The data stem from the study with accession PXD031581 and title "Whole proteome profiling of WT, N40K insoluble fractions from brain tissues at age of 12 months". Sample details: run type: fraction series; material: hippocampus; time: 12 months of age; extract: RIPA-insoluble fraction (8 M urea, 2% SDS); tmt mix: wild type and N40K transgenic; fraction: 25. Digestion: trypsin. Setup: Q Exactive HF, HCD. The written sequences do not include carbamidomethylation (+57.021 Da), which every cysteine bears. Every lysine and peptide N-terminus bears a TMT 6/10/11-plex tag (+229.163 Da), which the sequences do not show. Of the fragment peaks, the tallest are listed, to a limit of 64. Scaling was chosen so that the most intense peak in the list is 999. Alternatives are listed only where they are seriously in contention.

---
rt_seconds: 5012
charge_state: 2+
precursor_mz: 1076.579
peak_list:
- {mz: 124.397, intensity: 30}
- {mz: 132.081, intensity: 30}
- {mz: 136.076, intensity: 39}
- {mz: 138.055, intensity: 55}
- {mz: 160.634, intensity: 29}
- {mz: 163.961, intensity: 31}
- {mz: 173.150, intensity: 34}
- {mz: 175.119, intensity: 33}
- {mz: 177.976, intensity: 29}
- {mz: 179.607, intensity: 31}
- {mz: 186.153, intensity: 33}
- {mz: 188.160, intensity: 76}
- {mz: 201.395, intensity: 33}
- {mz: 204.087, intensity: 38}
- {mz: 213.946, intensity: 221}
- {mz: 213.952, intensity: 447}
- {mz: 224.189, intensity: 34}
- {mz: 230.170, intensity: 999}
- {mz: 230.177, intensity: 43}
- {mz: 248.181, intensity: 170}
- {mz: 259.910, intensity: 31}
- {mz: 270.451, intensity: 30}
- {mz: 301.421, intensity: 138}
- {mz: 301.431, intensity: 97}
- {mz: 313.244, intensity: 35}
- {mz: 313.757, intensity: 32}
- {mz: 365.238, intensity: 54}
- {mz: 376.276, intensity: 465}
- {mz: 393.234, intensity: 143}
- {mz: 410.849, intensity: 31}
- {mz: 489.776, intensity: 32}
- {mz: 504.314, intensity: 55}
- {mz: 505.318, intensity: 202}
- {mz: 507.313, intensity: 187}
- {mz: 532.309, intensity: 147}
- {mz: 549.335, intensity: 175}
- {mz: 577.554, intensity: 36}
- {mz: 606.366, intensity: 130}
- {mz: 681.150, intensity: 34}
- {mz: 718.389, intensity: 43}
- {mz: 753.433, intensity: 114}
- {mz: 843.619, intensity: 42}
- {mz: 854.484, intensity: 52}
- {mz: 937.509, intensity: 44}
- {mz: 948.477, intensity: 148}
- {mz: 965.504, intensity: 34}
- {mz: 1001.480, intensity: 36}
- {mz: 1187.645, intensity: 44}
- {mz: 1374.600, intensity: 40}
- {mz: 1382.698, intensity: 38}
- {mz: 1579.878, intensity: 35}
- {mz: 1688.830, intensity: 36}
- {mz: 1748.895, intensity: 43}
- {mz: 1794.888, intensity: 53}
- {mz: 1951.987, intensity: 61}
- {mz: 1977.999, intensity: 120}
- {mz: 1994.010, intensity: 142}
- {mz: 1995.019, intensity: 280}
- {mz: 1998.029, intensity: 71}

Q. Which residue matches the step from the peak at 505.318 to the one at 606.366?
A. The residue matching the gap of 101.048 is threonine (T), residue mass 101.048.

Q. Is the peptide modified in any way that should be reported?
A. No.

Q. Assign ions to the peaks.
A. 136.076 = Y immonium | 230.170 = tag ion | 365.238 = a(1) | 376.276 = y(1) | 393.234 = b(1) | 505.318 = y(2) | 532.309 = b(2)-NH3 | 549.335 = b(2) | 606.366 = y(3) | 718.389 = b(3)-NH3 | 753.433 = y(4) | 854.484 = y(5) | 937.509 = a(5) | 948.477 = b(5)-NH3 | 965.504 = b(5) | 1187.645 = y(8) | 1382.698 = b(9)-NH3

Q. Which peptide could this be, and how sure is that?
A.
#1 YRWTEYGLTFTEK	99%

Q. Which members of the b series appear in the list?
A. b1, b2 and b5.

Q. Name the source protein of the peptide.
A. Non-selective voltage-gated ion channel VDAC1 (Vdac1, Q60932), residues 75 to 87.

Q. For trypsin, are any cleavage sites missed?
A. 1 found, after R2.

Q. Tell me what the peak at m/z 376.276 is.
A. The signal at m/z 376.276 is annotated y(1): the last residue (K), charge 1+.